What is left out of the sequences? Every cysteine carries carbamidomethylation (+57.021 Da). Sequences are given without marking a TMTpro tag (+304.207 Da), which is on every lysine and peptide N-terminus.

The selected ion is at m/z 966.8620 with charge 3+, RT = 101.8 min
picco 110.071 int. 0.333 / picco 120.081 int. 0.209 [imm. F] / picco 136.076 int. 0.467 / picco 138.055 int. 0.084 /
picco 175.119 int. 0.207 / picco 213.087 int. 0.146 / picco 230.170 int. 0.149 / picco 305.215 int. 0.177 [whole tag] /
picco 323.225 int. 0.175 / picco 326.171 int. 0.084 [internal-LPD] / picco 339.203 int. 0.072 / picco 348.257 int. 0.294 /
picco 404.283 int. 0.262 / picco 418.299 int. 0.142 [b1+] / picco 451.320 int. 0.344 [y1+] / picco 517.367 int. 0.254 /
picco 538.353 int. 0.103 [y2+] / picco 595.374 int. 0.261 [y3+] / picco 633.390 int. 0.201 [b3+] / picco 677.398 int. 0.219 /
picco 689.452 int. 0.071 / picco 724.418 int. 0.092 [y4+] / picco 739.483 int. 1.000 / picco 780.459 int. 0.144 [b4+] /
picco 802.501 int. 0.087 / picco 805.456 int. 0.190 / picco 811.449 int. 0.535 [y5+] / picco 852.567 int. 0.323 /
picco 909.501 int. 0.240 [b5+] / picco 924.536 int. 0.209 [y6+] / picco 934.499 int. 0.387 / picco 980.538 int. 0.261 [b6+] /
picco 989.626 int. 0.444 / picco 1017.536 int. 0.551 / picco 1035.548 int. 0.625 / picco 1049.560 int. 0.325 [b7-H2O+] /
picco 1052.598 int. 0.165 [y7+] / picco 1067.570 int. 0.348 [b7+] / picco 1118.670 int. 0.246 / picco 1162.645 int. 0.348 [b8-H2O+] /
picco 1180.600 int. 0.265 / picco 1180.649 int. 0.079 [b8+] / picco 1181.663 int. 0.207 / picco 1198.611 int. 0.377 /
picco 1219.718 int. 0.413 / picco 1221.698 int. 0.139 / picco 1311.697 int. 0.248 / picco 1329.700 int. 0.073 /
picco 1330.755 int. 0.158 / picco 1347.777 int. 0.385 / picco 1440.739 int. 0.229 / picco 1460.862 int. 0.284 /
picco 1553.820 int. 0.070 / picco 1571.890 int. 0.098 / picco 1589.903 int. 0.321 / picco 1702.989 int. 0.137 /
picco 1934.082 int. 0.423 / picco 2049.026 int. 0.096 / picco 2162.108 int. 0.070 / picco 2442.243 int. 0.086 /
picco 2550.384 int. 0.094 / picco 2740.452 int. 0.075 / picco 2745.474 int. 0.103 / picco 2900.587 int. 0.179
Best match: ITNFEASLPDINNLQISEGSK
P(correct): 99%
Formula: C115[13C]14H210N28[15N]4O42; Calculated monoisotopic mass: 2897.5631 Da; Error: +0.4 ppm; Bonds covered: 14 of 20; Precursor neutral mass: 2897.564 Da; Order not fixed by the main ion series: T2-N3, P9-L14

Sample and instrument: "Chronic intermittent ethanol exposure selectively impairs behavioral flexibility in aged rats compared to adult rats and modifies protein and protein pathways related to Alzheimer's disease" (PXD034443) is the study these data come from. organism=Rattus norvegicus. Sample details: material: hippocampus; time: young adult (8 weeks old at start); tmt mix: ethanol gavage and water gavage rats; fraction: 5. The proteins underwent trypsin digestion. Data were collected on Q Exactive HF.